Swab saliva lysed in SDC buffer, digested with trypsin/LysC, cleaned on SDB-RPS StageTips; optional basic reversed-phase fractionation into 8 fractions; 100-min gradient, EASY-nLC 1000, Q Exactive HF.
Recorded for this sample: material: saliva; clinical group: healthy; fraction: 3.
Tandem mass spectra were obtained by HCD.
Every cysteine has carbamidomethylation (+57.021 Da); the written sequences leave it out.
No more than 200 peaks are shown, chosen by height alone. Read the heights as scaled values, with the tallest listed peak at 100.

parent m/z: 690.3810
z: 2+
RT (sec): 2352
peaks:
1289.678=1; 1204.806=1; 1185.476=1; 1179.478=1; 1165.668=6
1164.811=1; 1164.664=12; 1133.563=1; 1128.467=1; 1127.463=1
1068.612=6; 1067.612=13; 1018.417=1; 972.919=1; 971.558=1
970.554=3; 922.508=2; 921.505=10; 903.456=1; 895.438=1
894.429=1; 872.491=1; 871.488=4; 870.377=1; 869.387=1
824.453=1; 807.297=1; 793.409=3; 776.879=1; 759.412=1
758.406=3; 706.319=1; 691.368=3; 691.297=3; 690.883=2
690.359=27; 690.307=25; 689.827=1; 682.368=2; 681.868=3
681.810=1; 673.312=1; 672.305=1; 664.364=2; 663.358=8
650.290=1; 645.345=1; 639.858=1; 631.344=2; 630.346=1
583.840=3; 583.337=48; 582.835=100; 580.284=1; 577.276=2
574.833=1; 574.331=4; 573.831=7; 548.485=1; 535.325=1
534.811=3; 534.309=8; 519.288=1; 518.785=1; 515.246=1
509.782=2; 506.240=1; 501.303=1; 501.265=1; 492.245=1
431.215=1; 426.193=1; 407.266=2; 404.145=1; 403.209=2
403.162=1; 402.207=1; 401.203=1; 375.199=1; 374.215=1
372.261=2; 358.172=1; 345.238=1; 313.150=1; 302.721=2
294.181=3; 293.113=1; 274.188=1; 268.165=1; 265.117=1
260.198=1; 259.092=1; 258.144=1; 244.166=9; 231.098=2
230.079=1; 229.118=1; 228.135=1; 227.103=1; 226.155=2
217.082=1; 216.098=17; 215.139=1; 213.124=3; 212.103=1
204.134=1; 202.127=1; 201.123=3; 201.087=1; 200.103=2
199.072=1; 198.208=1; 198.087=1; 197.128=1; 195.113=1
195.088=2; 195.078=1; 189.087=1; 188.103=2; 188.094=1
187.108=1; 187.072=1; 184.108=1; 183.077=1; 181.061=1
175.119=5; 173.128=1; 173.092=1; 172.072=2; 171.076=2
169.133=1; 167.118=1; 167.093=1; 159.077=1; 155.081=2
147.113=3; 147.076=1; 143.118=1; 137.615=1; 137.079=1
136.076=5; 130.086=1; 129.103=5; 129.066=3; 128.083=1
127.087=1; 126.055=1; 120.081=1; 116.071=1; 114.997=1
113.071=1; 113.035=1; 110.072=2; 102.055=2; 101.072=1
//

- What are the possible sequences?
  TNPPVIQEEKPK
Certainty: 99%
Lower-ranked matches: nothing close

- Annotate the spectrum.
  immonium Q 101.072 | immonium E 102.055 | y1-H2O 129.103 | y1-NH3 130.086 | y1 147.113 | internal PP-CO 167.118 | internal PV-CO 169.133 | internal NP-CO 184.108 | a2 188.103 | internal PP 195.113 | internal PV 197.128 | b2-H2O 198.087 | b2-NH3 199.072 | internal NP 212.103 | b2 216.098 | y2-H2O 226.155 | internal EE-CO 231.098 | y2 244.166 | internal EK 258.144 | internal EE 259.092 | internal PPV 294.181 | b3 313.150 | y3 372.261 | internal PPVI 407.266 | b5-NH3 492.245 | y4 501.303 | internal QEEK 515.246 | y9^2 534.309 | y9^2 13C 534.811 | internal PPVIQ 535.325 | y10-H2O^2 573.831 | y10-H2O^2 13C 574.331 | y10-H2O^2 13C2 574.833 | y10^2 582.835 | y10^2 13C 583.337 | y10^2 13C2 583.840 | y5 630.346 | y11-NH3^2 631.344 | y11^2 639.858 | internal PPVIQE 664.364 | prec-NH3^2 681.868 | prec-NH3^2 13C 682.368 | y6 758.406 | y6 13C 759.412 | y7 871.488 | y7 13C 872.491 | y8 970.554 | y8 13C 971.558 | y9 1067.612 | y9 13C 1068.612 | y10 1164.664 | y10 13C 1165.668

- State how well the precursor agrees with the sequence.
  With a calculated m/z of 690.3801, the error comes to +1.3 ppm.

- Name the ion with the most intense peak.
  The ion at m/z 582.835 is y10^2, corresponding to the last 10 residues (PPVIQEEKPK), charge 2+.

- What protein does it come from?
  Protein disulfide-isomerase A3 (PDIA3, P30101), residues 485 to 496.